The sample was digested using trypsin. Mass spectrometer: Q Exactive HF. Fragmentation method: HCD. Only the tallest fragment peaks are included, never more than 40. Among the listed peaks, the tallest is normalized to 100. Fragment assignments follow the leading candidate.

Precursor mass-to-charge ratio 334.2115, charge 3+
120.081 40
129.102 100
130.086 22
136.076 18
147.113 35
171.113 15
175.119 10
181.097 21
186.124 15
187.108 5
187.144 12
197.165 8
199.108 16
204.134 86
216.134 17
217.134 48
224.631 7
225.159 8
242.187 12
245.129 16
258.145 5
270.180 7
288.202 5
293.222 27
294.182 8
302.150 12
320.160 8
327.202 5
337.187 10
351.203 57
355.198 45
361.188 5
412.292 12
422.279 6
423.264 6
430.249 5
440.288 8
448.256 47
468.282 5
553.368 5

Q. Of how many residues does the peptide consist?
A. 9 residues.

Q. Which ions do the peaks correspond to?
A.
ion	m/z
y1-H2O	129.102
y2	204.134
y3	351.203
int(PF-CO)	217.134
y4	448.256
imm(F)	120.081
y1	147.113
y1-NH3	130.086
int(PT-H2O)	181.097
int(PT)	199.108
int(PF)	245.129
int(PT-CO)	171.113
y2-H2O	186.124
a4	412.292
b2	242.187
int(PFG)	302.150
b4	440.288
b2-NH3	225.159
y4 2+	224.631
b4-H2O	422.279
b4-NH3	423.264
int(KPT)	327.202
y2-NH3	187.108
b5	553.368

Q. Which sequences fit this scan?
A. IKPTIPFGK [0.99]

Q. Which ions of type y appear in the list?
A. y1, y2, y3 and y4.

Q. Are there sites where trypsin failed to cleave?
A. The peptide contains none.

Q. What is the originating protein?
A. Hematopoietic prostaglandin D synthase (HPGDS, O73888), residues 42 to 50.